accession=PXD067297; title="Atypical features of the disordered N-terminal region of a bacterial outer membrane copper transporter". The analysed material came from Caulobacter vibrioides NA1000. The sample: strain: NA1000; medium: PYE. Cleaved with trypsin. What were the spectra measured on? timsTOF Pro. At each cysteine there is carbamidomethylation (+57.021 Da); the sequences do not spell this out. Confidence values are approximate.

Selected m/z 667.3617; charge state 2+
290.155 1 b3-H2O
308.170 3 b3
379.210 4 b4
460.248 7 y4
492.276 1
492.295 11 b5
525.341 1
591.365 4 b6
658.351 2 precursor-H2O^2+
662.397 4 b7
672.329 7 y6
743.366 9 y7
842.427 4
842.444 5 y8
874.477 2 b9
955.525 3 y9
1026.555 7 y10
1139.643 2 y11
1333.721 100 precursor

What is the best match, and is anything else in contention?
HGIAIVAPDTSPR (almost certain, 99%)